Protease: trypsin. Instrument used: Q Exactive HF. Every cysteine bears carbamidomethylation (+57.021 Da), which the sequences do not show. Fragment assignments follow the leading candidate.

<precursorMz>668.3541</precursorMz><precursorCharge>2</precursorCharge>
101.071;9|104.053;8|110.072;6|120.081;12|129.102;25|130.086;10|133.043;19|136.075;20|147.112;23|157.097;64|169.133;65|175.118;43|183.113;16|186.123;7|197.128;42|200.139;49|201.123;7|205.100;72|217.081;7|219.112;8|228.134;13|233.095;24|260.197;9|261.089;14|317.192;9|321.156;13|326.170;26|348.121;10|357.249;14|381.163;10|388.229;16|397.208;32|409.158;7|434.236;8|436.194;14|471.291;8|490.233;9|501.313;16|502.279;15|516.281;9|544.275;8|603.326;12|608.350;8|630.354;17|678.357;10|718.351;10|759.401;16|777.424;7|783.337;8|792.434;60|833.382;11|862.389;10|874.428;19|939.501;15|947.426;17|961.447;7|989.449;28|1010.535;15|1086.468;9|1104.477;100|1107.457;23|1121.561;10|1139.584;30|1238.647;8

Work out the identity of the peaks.
110.072 = imm(H), 120.081 = imm(F), 129.102 = y1-H2O, 130.086 = y1-NH3, 147.112 = y1, 169.133 = a2, 197.128 = b2, 260.197 = y2, 326.170 = b3, 357.249 = y3, 397.208 = b4, 436.194 = internal PSHN, 471.291 = y4, 490.233 = b9^2, 516.281 = a5, 544.275 = b5, 608.350 = y5, 678.357 = y6-NH3, 792.434 = y7, 939.501 = y8, 961.447 = b9-H2O, 1010.535 = y9, 1121.561 = y10-H2O, 1139.584 = y10, 1238.647 = y11

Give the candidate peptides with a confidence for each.
* PVEAFPSHNPIK - 0.99

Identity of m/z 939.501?
It is y8 at m/z 939.501: the last 8 residues (FPSHNPIK), charge 1+.

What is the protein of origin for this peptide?
Filamin-A-like (LOC116305872, A0A6P8IWE9, Actinia tenebrosa), residues 1545 to 1556.

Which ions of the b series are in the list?
b2, b3, b4, b5 and b9.

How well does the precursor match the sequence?
By calculation the m/z is 668.3564, which means an error of -3.5 ppm.